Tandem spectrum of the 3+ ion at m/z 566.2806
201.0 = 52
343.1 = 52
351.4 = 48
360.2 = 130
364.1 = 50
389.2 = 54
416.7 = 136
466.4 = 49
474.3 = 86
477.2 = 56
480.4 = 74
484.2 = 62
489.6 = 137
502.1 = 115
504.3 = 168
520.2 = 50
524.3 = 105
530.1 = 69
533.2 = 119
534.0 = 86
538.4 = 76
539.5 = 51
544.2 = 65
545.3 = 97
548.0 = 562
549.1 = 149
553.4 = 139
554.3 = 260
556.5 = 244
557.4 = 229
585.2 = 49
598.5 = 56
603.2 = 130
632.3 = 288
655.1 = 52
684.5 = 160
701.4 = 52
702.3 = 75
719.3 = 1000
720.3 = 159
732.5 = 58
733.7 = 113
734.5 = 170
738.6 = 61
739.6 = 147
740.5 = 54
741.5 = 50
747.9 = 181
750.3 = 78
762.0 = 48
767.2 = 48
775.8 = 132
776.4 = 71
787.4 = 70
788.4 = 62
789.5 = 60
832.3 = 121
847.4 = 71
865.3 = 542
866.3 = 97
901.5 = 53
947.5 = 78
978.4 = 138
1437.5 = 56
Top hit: TTGELTFDISQDEIK
Conf.: 0.99
PTMs: none
Monoisotopic mass: 1695.8203 Da
Mass error: -0.2 ppm
Matched intensity: 44%
Cleavages seen: 9 of 14
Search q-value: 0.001
Observed mass: 1695.820 Da
Residues the ladder does not order: G3-L5, D12-I14
Assignments: 360.2 is y6++, 416.7 is y7++, 474.3 is y8++, 484.2 is b5-H2O, 489.6 is b9++, 502.1 is b5, 504.3 is y4, 524.3 is b10-H2O++, 533.2 is b10++, 548.0 is y9++, 585.2 is b6-H2O, 603.2 is b6, 632.3 is y5, 702.3 is y6-NH3, 747.9 is y13++, 750.3 is b7, 775.8 is b14++, 832.3 is y7, 847.4 is b8-H2O, 865.3 is b8, 866.3 is b8 iso1, 947.5 is y8, 978.4 is b9

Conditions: The enzyme used for digestion was trypsin. Fragment spectra were generated by CID and measured on LTQ Orbitrap Velos. Fragment tolerance: 0.5 m/z.